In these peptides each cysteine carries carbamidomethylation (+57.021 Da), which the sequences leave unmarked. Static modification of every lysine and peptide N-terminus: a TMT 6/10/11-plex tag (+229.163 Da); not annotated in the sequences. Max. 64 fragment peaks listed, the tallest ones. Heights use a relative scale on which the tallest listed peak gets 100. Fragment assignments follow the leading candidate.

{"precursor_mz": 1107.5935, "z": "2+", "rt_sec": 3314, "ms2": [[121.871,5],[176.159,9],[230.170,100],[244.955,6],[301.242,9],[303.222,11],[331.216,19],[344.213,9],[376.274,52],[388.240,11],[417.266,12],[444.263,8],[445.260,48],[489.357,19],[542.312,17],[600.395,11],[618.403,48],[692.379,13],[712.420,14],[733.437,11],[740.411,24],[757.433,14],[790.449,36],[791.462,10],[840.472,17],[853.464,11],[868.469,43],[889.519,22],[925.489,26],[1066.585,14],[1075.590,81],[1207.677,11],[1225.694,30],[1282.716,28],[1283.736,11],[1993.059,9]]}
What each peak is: [(230.170, "cleaved tag"), (303.222, "a1+"), (331.216, "b1+"), (376.274, "y1+"), (388.240, "b2+"), (417.266, "a3+"), (445.260, "b3+"), (489.357, "y2+"), (542.312, "b4+"), (600.395, "y3-H2O+"), (618.403, "y3+"), (712.420, "a6+"), (740.411, "b6+"), (790.449, "y5+"), (840.472, "a7+"), (868.469, "b7+"), (889.519, "y6+"), (925.489, "b8+"), (1075.590, "p-CH4SO++"), (1225.694, "y10-CH4SO+"), (1282.716, "y11-CH4SO+")]
Suggested sequence: TGGPPTQGPGM[+15.9949]VVGDELK (65%) / TGGPPTQGP[+15.9949]GMVVGDELK (35%)
The peaks do not settle the modification site.
Neutral mass: 2213.172 Da

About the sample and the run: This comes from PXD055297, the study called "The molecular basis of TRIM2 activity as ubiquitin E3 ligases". Organisms in this study: Homo sapiens and Mus musculus. Sample conditions: method: TMT isobaric labelling, high pH reversed-phase fractionation, nanoLC-MS/MS DDA; fraction: fraction 10. Proteins were cut into peptides with trypsin. Fragmentation method: HCD.